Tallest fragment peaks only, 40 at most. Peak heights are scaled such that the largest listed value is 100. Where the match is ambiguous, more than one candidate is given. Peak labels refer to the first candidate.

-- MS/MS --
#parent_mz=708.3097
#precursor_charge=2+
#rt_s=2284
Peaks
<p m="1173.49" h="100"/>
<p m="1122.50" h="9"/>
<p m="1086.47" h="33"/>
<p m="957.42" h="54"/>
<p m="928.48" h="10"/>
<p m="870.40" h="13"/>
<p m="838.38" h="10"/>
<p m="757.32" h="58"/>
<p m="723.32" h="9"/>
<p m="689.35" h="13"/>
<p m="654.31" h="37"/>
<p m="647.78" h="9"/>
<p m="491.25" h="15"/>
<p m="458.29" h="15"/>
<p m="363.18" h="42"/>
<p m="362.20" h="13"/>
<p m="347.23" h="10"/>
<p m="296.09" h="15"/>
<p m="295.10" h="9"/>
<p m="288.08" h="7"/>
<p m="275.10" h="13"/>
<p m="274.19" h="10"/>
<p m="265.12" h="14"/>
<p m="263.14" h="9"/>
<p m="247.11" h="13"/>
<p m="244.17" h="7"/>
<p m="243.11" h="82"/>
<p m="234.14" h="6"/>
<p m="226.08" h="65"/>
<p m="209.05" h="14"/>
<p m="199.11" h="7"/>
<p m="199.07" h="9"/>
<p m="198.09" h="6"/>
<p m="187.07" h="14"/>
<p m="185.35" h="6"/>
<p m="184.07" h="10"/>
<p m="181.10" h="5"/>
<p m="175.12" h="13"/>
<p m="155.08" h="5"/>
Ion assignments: y3 +SEK (363.18), y4 +Q (491.25), y5 +Y (654.31), y6 +C (757.32), y7 +L (870.40), y8 +S (957.42), y9 +E (1086.47), y10 +S (1173.49), b2 +NQ (243.11), b2-NH3 (226.08)
Peptide: NQSESLCYQSEK, probability 99%
Mods: none
Calculated mass: 1414.6035 Da
Error: +1.0 ppm
Explained intensity: 63%
Bonds covered: 8 of 11
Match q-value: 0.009
Residues the ladder does not order: N1-Q2, S10-K12

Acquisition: Protease for the digest: trypsin. Mass spectrometer used: Q Exactive.